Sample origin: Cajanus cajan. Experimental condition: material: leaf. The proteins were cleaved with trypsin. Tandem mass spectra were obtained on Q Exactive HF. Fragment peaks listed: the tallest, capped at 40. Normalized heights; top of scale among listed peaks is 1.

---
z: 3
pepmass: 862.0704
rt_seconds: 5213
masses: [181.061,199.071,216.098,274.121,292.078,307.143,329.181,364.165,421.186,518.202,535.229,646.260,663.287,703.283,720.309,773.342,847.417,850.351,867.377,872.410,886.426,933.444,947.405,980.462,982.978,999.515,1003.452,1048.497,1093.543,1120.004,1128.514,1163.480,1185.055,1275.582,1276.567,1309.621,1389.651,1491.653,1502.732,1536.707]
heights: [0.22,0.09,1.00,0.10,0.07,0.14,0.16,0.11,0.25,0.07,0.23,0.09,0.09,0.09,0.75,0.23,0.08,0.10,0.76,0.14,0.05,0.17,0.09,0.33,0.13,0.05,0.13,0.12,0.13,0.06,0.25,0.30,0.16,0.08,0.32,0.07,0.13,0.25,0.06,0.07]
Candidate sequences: {"SQIC(cam)MVGDRLDTDILFGQNGGC(cam)K": 0.99}
Modifications: carbamidomethylation on C4 and carbamidomethylation on C22
Chemical formula: C106H174N32O37S3
Error: +0.5 ppm
Bonds covered: 16 of 22
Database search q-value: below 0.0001
Organism: Cajanus cajan
Neutral mass: 2583.189 Da
Order not fixed by the main ion series: S1-Q2, G7-D8, R9-D11, T12-D13, C22-K23
Fragment assignments: y2 +C(cam)K (307.143); y3 +G (364.165); y4 +G (421.186); y5 +N (535.229); y6 +Q (663.287); y7 +G (720.309); y8 +F (867.377); y9 +L (980.462); y10 +I (1093.543); y12 +TD (1309.621); y15^2 +RLD (847.417); y17^2 +GD (933.444); y18^2 +V (982.978); y19^2 +M (1048.497); y20^2 +C(cam) (1128.514); y21^2 +I (1185.055); b2 +SQ (216.098); b3 +I (329.181); b11 (1275.582); b13 +TD (1491.653); y5-NH3 (518.202); y6-NH3 (646.260); y7-NH3 (703.283); y8-NH3 (850.351); y20-NH3^2 (1120.004); b2-NH3 (199.071); internal-IC(cam) (274.121); internal-C(cam)M (292.078)